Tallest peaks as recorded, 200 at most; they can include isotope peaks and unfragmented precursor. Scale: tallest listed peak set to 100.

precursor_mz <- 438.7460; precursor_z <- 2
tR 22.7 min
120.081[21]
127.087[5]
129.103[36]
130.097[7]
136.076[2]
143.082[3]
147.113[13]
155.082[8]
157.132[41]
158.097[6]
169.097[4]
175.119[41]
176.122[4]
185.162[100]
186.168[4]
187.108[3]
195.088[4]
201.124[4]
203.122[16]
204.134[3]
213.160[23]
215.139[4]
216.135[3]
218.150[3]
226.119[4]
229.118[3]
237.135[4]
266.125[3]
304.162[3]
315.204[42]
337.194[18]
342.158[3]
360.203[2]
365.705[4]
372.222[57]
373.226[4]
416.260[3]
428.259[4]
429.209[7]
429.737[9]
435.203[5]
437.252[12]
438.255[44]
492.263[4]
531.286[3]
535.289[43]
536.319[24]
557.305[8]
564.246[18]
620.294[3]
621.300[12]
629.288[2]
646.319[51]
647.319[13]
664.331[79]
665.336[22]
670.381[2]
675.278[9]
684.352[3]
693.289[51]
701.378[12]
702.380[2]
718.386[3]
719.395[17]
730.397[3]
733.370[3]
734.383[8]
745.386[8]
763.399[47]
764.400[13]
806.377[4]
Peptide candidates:
- IVEYGPAK, confident
PTMs: none | Mass error: +2.5 ppm | Matched intensity: 56% | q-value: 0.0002 | Taxon: Brucella abortus | Order not fixed by the main ion series: none
Fragment ions: 127.087 = GP-CO internal, 129.103 = y1-H2O, 136.076 = immonium Y, 147.113 = y1, 155.082 = GP internal, 169.097 = PA internal, 185.162 = a2, 186.168 = a2 isotope, 201.124 = y2-NH3, 213.160 = b2, 218.150 = y2, 226.119 = GPA internal, 229.118 = VE internal, 315.204 = y3, 372.222 = y4, 373.226 = y4 isotope, 429.737 = precursor-H2O++, 535.289 = y5, 646.319 = y6-H2O, 647.319 = y6-H2O isotope, 664.331 = y6, 665.336 = y6 isotope, 745.386 = y7-H2O, 763.399 = y7, 764.400 = y7 isotope
Likely interfering peptide: ALEEMER, charge 2, m/z 439.21; its peaks: 175.119 = y1, 304.162 = y2, 435.203 = y3, 564.246 = y4, 693.289 = y5, 806.377 = y6

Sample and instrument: Sample species: Brucella abortus. Recorded for this sample: strain: 104-M; material: cells. Protein cleavage by trypsin. Spectrometer: Q Exactive.